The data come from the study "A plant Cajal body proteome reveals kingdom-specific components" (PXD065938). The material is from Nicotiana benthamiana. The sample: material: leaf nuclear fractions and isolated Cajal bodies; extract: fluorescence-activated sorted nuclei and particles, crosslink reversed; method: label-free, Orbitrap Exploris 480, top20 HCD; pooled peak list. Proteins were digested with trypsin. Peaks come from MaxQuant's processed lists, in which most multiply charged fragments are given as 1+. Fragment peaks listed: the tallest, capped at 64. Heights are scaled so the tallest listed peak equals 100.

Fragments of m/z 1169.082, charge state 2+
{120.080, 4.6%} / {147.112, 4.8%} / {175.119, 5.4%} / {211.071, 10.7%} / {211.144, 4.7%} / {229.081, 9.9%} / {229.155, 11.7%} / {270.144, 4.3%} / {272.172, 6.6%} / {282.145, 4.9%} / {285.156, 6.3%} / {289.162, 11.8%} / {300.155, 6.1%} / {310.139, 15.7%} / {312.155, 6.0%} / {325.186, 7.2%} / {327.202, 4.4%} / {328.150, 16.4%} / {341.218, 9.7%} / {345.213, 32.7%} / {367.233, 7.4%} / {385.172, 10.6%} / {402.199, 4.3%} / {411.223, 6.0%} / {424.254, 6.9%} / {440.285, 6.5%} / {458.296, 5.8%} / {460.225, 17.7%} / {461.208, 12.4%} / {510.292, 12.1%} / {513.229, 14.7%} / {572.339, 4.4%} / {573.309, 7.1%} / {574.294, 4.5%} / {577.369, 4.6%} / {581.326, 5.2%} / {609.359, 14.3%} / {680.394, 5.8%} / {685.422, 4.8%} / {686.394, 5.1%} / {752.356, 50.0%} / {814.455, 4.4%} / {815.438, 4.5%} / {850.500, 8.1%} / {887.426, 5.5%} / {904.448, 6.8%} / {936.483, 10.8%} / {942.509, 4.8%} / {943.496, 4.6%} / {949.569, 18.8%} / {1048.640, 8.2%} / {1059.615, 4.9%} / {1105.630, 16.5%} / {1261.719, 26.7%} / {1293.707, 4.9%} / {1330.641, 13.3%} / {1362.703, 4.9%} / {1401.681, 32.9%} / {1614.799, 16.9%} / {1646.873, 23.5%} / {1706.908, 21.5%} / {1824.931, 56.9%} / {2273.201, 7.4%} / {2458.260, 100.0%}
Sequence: [Delta:H(2)C(2)]-DSVGQPINVAC[Carbamidomethyl]EVQQLLGNNR - 0.85
PTMs: an acetaldehyde adduct on the N-terminus and carbamidomethylation on C11
Monoisotopic mass: 2336.1543 Da
Order taken from the database: D1-S2, P6-I7, N8-V9, C11-V13, G18-N19
Assignments:
  175.119 y1
  211.071 b2-H2O
  229.081 b2
  285.156 int. VGQ
  289.162 y2
  300.155 a3
  310.139 b3-H2O
  325.186 int. PIN
  327.202 int. INV
  328.150 b3
  385.172 b4
  424.254 int. PINV
  460.225 y4
  513.229 b5
  573.309 y5
  686.394 y6
  814.455 y7
  936.483 b9
  942.509 y8
  1330.641 y11
  1401.681 y12
  1614.799 y14
  1824.931 y16